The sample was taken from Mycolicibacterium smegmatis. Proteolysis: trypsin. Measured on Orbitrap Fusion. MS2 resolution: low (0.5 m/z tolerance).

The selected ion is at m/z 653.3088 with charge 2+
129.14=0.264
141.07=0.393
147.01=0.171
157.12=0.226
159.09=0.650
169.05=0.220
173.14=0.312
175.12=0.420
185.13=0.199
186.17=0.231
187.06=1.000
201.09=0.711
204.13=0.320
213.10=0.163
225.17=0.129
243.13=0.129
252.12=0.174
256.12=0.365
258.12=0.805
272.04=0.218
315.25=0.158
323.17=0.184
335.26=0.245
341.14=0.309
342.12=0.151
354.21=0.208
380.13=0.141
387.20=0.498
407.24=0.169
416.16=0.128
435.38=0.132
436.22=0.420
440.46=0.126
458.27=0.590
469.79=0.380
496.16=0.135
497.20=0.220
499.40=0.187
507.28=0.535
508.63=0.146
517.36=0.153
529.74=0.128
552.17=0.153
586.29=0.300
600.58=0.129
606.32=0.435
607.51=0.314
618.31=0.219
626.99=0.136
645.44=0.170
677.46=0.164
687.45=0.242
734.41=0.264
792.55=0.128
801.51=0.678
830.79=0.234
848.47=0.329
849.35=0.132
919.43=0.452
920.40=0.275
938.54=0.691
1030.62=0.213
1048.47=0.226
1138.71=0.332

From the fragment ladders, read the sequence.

The 2+ precursor at m/z 653.3088 corresponds to a neutral mass of 1304.603 Da.

Here is the y series, read from the C-terminus and starting from water plus a proton (19.018):
y1 147.01: +127.99 = K/Q
y2 204.13: +57.12 = G
y3 335.26: +131.13 = M
y4 436.22: +100.96 = T
y5 507.28: +71.06 = A
y6 606.32: +99.04 = V
y7 677.46: +71.14 = A
y8 734.41: +56.95 = G
y9 848.47: +114.06 = N
y10 919.43: +70.96 = A
y11 1048.47: +129.04 = E
Whole peptide (MH+) minus the last y ion: 257.14 = possibly A + W, or C(+57.02) + P, or E + K/Q, or R + T

b series, N-terminal residue first, counted from a proton (1.007):
b? 187.06: +186.05 = possibly W, or A + D, or E + G, or S + V
b? 258.12: +71.06 = A
b? 387.20: +129.08 = E
b? 458.27: +71.07 = A

These steps get as far as <gap 186.05>AEANGAVATMG(K/Q), leaving the gaps open.

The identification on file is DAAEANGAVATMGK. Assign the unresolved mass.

DA weighs 186.064, for the gap of 186.05.
Calculated mass 1304.603 Da; observed 1304.603 Da.

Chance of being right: 99%
Fragment ions: 129.14 (y1-H2O), 147.01 (y1), 159.09 (a2), 169.05 (b2-H2O), 186.17 (y2-H2O), 187.06 (b2), 204.13 (y2), 258.12 (b3), 335.26 (y3), 387.20 (b4), 436.22 (y4), 458.27 (b5), 507.28 (y5), 606.32 (y6), 677.46 (y7), 734.41 (y8), 848.47 (y9), 849.35 (y9 13C), 919.43 (y10), 920.40 (y10 13C), 1048.47 (y11)